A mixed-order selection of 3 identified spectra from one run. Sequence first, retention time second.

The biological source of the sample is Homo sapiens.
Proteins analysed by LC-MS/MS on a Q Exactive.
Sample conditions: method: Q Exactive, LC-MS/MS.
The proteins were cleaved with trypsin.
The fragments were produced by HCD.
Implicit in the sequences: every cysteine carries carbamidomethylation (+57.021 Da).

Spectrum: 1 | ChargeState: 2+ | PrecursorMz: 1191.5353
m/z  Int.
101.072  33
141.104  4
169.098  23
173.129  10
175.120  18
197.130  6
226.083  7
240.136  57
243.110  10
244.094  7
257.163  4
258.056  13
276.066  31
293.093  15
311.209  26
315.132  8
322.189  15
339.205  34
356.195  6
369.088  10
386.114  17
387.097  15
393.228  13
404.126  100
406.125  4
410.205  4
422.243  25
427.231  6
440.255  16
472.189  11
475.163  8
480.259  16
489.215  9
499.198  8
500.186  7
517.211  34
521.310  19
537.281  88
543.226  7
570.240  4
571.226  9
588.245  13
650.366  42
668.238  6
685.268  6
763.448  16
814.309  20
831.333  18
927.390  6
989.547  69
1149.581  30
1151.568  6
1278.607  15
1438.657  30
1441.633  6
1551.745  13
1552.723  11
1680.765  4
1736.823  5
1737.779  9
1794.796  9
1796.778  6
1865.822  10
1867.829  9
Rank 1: CN(deam)QIANELCECPELLGSAFR (prob. 90%) / CNQ(deam)IANELCECPELLGSAFR (prob. 10%)
Localization is not certain.
Fragment matches under the best match:
101.072	immonium Q
175.120	y1+
244.094	int. N(deam)Q
258.056	b2-H2O+
276.066	b2+
315.132	int. ANE
322.189	y2+
386.114	b3-H2O+
387.097	b3-NH3+
393.228	y3+
404.126	b3+
427.231	int. QIAN
480.259	y4+
489.215	a4+
499.198	b4-H2O+
500.186	b4-NH3+
517.211	b4+
537.281	y5+
570.240	b5-H2O+
571.226	b5-NH3+
588.245	b5+
650.366	y6+
685.268	b6-NH3+
763.448	y7+
814.309	b7-NH3+
831.333	b7+
927.390	b8-NH3+
989.547	y9+
1149.581	y10+
1278.607	y11+
1438.657	y12+
1551.745	y13+
1680.765	y14+
Retention time: 187.6 min

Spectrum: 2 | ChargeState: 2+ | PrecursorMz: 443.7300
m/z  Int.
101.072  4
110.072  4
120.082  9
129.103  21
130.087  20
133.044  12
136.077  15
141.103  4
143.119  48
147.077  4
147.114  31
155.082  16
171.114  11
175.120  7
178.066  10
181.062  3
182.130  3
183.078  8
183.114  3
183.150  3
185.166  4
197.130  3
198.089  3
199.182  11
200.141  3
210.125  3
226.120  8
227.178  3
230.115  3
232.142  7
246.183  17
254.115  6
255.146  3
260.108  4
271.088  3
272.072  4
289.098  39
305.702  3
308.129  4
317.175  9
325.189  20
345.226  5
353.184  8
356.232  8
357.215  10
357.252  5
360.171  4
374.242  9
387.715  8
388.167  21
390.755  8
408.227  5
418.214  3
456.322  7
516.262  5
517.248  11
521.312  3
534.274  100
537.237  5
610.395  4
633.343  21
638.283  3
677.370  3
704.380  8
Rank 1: (pyro)-QAAVCQVK (prob. 99%)
Fragment matches:
101.072	immonium Q
129.103	y1-H2O+
130.087	y1-NH3+
133.044	immonium C(cam)
143.119	int. AV-CO
147.114	y1+
155.082	a2+
171.114	int. AV
183.078	b2+
226.120	a3+
246.183	y2+
254.115	b3+
260.108	int. VC
289.098	int. CQ
317.175	y5++
325.189	a4+
353.184	b4+
356.232	y3-H2O+
357.215	y3-NH3+
374.242	y3+
388.167	int. VCQ
516.262	y4-H2O+
517.248	y4-NH3+
534.274	y4+
633.343	y5+
704.380	y6+
Retention time: 38.1 min

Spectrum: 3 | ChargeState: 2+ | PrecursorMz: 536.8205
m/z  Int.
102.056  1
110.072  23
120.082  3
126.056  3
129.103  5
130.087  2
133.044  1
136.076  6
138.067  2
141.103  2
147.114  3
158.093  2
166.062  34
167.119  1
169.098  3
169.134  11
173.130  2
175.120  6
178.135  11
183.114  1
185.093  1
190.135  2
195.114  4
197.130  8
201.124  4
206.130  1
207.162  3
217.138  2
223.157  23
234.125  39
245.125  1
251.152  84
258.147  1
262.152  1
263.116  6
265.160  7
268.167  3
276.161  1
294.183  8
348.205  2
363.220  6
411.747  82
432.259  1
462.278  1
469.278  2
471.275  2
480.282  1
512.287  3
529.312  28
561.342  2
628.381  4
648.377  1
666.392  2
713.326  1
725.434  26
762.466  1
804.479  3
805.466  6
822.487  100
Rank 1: LHPPVPAVSR (prob. 99%)
Fragment matches:
110.072	immonium H
141.103	int. PA-CO
158.093	y1-NH3+
167.119	int. PP-CO
169.098	int. PA
169.134	int. PV-CO
175.120	y1+
195.114	int. PP
197.130	int. PV
223.157	a2+
245.125	y2-NH3+
251.152	b2+
258.147	int. AVS
262.152	y2+
265.160	y5++
268.167	int. VPA
294.183	int. PPV
348.205	b3+
363.220	y7++
411.747	y8++
432.259	y4+
471.275	y9-H2O++
480.282	y9++
512.287	y5-NH3+
529.312	y5+
561.342	int. PPVPAV
628.381	y6+
725.434	y7+
804.479	y8-H2O+
805.466	y8-NH3+
822.487	y8+
Retention time: 51.9 min